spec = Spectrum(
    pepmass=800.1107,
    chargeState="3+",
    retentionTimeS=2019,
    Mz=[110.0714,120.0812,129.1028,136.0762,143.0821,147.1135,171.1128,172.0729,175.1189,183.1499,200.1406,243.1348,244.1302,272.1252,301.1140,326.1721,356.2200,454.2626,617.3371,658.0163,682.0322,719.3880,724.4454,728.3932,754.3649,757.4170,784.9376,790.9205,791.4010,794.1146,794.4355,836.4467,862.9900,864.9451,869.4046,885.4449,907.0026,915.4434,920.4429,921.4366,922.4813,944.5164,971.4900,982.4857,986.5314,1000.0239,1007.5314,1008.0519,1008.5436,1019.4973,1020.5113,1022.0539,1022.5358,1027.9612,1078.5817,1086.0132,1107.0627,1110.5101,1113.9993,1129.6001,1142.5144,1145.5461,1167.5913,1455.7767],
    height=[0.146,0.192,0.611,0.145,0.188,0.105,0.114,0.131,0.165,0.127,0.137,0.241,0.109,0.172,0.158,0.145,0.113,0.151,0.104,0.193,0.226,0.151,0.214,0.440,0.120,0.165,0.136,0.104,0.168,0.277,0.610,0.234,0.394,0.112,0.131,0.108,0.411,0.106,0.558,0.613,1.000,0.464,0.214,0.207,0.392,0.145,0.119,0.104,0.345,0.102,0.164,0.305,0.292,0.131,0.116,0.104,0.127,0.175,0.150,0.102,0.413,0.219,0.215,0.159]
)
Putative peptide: ELLAKGDVDTINEAVERVALSR
Probability: 0.90
Mods: none
Elemental formula: C102H176N30O36
Intensity explained: 26%
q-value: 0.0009
From protein: UPF0735 ACT domain-containing protein DEACI_2608 (DEACI_2608, A0A8S0WPM4)
Precursor neutral mass: 2397.310 Da
Order not fixed by the main ion series: E1-L2, G6-D7, V8-S21
Fragment matches:
175.1189: y1
836.4467: y15²⁺
922.4813: y17²⁺
986.5314: y18²⁺
1022.0539: y19²⁺
1078.5817: y20²⁺
243.1348: b2
356.2200: b3
885.4449: y16-NH3²⁺
794.1146: p-H2O³⁺
794.4355: p-NH3³⁺
272.1252: internal GDV

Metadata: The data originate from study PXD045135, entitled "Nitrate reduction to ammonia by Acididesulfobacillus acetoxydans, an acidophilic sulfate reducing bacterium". The biological source of the sample is Acididesulfobacillus acetoxydans. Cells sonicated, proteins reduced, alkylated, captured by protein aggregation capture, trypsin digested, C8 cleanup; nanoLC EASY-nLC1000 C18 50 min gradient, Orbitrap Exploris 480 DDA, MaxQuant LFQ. Sample details: strain: DSM 29876; material: cells; medium: anoxic basal medium with glycerol and yeast extract; time: mid-exponential phase; treatment: nitrate as electron acceptor (20 mM nitrate). Digestion: trypsin. The mass spectrometer used was Orbitrap Exploris 480, with HCD as the fragmentation method.